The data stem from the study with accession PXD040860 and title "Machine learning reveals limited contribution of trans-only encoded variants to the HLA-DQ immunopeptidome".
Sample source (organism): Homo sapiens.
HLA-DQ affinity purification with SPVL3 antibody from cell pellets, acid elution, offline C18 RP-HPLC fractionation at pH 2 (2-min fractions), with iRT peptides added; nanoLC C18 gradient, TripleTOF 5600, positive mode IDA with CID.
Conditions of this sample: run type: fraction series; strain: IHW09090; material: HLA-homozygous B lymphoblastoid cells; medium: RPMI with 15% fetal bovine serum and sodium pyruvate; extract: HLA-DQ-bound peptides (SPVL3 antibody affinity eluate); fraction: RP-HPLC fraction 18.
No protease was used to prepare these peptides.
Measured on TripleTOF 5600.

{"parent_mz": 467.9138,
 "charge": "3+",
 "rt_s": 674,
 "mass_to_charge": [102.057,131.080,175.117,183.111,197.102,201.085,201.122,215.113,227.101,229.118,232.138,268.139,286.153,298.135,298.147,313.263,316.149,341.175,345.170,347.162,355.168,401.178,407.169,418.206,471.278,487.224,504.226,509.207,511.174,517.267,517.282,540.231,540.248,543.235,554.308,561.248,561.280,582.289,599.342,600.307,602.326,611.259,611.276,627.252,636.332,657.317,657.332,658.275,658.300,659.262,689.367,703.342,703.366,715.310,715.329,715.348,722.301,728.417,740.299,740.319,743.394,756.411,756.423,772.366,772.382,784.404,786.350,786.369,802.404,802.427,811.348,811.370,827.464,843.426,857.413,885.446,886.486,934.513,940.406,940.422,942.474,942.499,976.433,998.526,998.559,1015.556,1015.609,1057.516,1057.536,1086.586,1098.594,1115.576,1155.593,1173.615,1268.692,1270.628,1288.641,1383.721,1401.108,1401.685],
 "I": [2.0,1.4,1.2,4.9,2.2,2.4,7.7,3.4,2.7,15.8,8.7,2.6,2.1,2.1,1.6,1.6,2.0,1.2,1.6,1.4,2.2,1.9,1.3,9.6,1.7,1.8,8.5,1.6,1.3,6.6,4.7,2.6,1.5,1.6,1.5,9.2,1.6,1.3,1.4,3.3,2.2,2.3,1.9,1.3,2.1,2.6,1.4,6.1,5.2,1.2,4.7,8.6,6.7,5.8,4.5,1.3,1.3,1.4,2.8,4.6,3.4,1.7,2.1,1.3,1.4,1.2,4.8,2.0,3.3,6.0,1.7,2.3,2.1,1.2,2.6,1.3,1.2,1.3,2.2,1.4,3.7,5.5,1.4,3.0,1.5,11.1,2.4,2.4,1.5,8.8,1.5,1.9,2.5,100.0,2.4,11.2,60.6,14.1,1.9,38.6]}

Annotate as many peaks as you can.
  201.122 a(2)+
  215.113 y(2)-NH3+
  229.118 b(2)+
  232.138 y(2)+
  286.153 internal VW
  298.135 b(3)-H2O+
  316.149 b(3)+
  347.162 y(3)+
  401.178 y(4)-NH3+
  418.206 y(4)+
  517.267 y(5)+
  582.289 b(6)-H2O+
  600.307 b(6)+
  703.342 y(6)+
  784.404 y(7)-H2O+
  802.427 y(7)+
  885.446 b(8)+
  998.526 y(9)-NH3+
  1015.556 y(9)+
  1086.586 y(10)+
  1155.593 y(11)-H2O+
  1173.615 y(11)+
  1270.628 y(12)-H2O+
  1288.641 y(12)+

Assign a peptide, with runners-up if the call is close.
LDSAGRVWVADRG
Reliability: 99%

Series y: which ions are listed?
y2, y3, y4, y5, y6, y7, y9, y10, y11 and y12.

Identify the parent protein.
NHL repeat-containing protein 3 (NHLRC3, Q5JS37), residues 221 to 233.